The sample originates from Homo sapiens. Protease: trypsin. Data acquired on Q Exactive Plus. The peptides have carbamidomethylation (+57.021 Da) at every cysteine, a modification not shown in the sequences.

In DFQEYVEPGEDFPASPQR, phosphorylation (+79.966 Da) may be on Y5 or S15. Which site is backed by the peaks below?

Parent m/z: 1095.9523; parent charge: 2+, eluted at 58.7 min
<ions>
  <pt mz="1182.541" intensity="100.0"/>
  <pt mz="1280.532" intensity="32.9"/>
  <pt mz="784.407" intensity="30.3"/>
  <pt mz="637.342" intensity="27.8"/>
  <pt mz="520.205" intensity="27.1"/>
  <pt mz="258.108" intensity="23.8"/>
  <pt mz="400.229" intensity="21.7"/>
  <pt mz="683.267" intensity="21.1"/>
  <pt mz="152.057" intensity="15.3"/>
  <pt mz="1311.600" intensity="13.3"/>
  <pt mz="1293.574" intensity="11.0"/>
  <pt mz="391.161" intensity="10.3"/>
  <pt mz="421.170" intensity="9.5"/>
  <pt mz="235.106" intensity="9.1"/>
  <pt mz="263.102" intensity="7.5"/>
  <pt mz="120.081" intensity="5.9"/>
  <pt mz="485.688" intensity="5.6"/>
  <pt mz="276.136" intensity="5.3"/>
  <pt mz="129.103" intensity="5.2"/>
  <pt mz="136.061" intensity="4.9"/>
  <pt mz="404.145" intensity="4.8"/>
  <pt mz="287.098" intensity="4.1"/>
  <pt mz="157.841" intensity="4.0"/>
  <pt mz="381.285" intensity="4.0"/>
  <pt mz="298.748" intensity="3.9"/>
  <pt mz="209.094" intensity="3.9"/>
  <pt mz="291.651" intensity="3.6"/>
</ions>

site: S15 | peptide: DFQEYVEPGEDFPAS(ph)PQR. A modification at S15 accounts for b5 at 683.267 and y11 at 1280.532, whereas one at Y5 does not.

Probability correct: 99%
Annotated peaks: y11-H3PO4 at 1182.541 | y11 at 1280.532 | y7-H3PO4 at 784.407 | y6-H3PO4 at 637.342 | b4 at 520.205 | int(QE) at 258.108 | y3 at 400.229 | b5 at 683.267 | y12-H3PO4 at 1311.600 | b3 at 391.161 | int(QEY) at 421.170 | a2 at 235.106 | b2 at 263.102 | imm. F at 120.081 | int(FQ) at 276.136